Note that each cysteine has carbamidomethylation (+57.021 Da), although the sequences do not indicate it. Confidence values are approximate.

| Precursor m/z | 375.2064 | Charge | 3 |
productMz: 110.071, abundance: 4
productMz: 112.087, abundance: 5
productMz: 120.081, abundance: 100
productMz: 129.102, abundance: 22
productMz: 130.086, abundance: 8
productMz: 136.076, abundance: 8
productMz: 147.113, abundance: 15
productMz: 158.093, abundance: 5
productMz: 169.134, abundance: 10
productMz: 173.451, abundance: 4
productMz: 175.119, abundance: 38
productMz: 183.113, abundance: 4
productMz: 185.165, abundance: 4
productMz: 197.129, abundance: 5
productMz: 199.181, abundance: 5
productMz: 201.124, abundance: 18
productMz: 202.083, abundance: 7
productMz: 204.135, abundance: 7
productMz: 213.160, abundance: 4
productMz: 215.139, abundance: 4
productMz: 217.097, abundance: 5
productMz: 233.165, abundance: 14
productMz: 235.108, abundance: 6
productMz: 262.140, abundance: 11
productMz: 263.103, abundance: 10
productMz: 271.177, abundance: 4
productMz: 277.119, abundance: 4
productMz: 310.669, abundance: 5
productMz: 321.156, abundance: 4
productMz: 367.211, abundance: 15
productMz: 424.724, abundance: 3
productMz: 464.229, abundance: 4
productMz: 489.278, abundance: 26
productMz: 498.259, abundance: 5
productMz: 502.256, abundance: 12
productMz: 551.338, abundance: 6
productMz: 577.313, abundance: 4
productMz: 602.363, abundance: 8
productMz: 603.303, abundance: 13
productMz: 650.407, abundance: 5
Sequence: KFDLTGMRR
Probability: 99%
Modified residues: none
Formula: C48H82N16O13S
Calculated mass: 1122.5968 Da
Backbone bonds with an ion: 5 of 8
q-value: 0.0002
Organism: Fusobacterium nucleatum
Observed mass: 1122.597 Da
Stretches of unproven order: T5-R8
Assigned peaks: R-NH3 immonium (112.087), F immonium (120.081), y1-NH3 (158.093), y1 (175.119), int LT-H2O (197.129), int LT (215.139), int FD-CO (235.108), int FD (263.103), y5²⁺ (310.669), y6²⁺ (367.211), y7²⁺ (424.724), y8²⁺ (498.259), y4-NH3 (502.256), y5-NH3 (603.303)

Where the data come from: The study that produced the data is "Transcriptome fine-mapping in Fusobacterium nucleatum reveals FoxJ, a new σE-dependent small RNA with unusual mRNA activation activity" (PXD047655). The biological source of the sample is Fusobacterium nucleatum subsp. nucleatum ATCC 23726. Sample conditions: strain: ATCC 23726; material: cells; genome: NZ_CP028109.1. Digestion was done with trypsin. Instrument: Orbitrap Fusion; fragmentation: HCD.